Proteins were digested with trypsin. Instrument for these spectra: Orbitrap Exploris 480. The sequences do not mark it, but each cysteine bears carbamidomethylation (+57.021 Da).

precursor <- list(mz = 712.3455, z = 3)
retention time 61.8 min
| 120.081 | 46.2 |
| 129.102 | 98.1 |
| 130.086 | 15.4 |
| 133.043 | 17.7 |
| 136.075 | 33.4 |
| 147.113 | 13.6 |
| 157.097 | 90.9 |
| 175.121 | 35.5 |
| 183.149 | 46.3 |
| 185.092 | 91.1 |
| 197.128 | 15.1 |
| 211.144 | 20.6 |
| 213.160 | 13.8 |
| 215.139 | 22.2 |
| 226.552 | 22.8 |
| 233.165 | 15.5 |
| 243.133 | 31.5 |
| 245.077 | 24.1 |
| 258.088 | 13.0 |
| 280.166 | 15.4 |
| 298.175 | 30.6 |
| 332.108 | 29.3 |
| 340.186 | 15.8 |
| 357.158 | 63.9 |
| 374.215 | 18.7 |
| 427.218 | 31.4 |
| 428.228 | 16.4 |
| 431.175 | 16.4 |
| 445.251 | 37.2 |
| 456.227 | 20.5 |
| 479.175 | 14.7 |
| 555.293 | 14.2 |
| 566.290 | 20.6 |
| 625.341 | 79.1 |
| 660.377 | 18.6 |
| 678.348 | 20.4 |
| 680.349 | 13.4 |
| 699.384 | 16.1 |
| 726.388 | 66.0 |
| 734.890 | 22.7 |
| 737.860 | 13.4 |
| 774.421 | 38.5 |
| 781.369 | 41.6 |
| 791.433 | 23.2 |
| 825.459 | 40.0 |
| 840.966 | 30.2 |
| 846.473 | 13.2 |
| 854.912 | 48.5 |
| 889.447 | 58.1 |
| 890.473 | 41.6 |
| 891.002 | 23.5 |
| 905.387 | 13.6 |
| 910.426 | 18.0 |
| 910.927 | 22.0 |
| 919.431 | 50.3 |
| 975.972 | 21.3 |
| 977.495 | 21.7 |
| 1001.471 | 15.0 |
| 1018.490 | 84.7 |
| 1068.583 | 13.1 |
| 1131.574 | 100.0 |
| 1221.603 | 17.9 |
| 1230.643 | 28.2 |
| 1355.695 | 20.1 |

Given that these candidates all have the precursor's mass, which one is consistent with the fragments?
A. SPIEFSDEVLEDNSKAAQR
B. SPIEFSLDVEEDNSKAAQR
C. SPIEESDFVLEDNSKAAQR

A: SPIEFSDEVLEDNSKAAQR. Matched b and y ions: 20 for A, 15 for B and 17 for C.

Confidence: 0.99
Explained peaks: Imm-F (120.081) | a2 (157.097) | y1 (175.121) | PI-CO internal (183.149) | b2 (185.092) | PI internal (211.144) | VL internal (213.160) | IE-CO internal (215.139) | IE internal (243.133) | DE internal (245.077) | b3-H2O (280.166) | b3 (298.175) | SDE internal (332.108) | PIE internal (340.186) | y3 (374.215) | b4 (427.218) | y4-NH3 (428.228) | SDEV internal (431.175) | y4 (445.251) | EFSD internal (479.175) | y10++ (566.290) | y6 (660.377) | y12++ (680.349) | y13++ (737.860) | y7 (774.421) | y14++ (781.369) | y15++ (854.912) | y8 (889.447) | b8 (905.387) | y16-H2O++ (910.426) | y16-H2O++ isotope (910.927) | y16++ (919.431) | y17++ (975.972) | y9-NH3 (1001.471) | y9 (1018.490) | y10 (1131.574) | y11 (1230.643)
Apparently also in the isolation window: CPVVVLIGTEDKVTPPQGAR, 3+, precursor 712.72. Ions: b2 (258.088) | b3 (357.158) | b4 (456.227) | b5 (555.293) | y6 (625.341) | y7 (726.388) | y8 (825.459) | y10 (1068.583) | y13 (1355.695)